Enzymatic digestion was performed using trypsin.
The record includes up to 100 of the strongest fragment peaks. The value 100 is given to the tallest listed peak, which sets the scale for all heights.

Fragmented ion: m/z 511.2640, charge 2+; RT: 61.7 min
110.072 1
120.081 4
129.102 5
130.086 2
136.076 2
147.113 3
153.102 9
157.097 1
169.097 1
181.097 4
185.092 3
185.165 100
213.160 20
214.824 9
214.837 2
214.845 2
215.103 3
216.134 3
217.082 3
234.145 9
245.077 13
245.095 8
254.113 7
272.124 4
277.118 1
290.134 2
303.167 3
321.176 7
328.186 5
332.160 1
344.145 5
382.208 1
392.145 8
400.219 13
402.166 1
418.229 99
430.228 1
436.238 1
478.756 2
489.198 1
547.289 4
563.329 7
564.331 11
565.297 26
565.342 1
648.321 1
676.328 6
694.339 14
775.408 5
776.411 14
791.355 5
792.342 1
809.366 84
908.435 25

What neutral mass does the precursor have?
1020.513 Da. Working: subtract the proton mass 1.00728 from the m/z, then multiply by 2.

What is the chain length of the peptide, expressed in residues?
Its length is 9 residues.

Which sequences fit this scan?
1. IVDEFPSSK	99%

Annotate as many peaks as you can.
{"immonium F": 120.081, "y1-H2O": 129.102, "y1-NH3": 130.086, "y1": 147.113, "internal-PS-CO": 157.097, "internal-PS": 185.092, "a2": 185.165, "b2": 213.160, "internal-VD": 215.103, "y2-H2O": 216.134, "internal-DE-CO": 217.082, "y2": 234.145, "internal-DE": 245.077, "internal-PSS-H2O": 254.113, "internal-PSS": 272.124, "internal-EF": 277.118, "y3-H2O": 303.167, "y3": 321.176, "b3": 328.186, "internal-FPS": 332.160, "internal-VDE": 344.145, "internal-DEF": 392.145, "y4-H2O": 400.219, "y4": 418.229, "internal-DEFP": 489.198, "y5-H2O": 547.289, "y5": 565.297, "y6-H2O": 676.328, "y6": 694.339, "y7-H2O": 791.355, "y7-NH3": 792.342, "y7": 809.366, "y8": 908.435}

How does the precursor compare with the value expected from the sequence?
Calculation gives m/z 511.2637, hence an error of +0.7 ppm.

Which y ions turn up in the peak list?
y1, y2, y3, y4, y5, y6, y7 and y8.